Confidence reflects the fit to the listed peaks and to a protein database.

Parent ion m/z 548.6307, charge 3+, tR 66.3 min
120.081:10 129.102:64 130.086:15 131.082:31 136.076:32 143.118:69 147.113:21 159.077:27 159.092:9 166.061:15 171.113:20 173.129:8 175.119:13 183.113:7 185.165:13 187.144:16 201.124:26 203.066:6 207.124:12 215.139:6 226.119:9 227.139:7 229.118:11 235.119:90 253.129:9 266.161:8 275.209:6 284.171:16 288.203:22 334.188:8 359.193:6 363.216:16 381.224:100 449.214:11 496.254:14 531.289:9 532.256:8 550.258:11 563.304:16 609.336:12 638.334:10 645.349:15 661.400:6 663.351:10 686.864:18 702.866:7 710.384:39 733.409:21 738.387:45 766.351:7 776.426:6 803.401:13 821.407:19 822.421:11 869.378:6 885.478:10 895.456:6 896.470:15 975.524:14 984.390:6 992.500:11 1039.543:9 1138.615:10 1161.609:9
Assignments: y1+ +K = 147.113 | y2+ +H = 284.171 | y3+ +P = 381.224 | y4+ +D = 496.254 | y5+ +I = 609.336 | y6+ +T = 710.384 | y9+ +DTI = 1039.543 | y10+ +V = 1138.615 | y11++ +H = 638.334 | y12++ +P = 686.864 | b2+ +SA = 159.077 | y1-H2O+ = 129.102 | y1-NH3+ = 130.086 | y2-H2O+ = 266.161 | y3-H2O+ = 363.216 | b8-H2O+ = 803.401 | a2+ = 131.082 | internal PHV = 334.188 | internal PHVD = 449.214 | internal PHVDT = 550.258
Match: SAIPHVDTITIDPHK 99%
Formula: C73H118N20O23
Calculated mass: 1642.8679 Da
Precursor error: +1.5 ppm
Measured neutral mass: 1642.870 Da
Specificity: one end was not made by the enzyme

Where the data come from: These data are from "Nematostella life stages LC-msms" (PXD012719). The sample was sourced from Nematostella vectensis. Proteins were digested with trypsin. For these measurements the instrument was Q Exactive and fragmentation was done by HCD.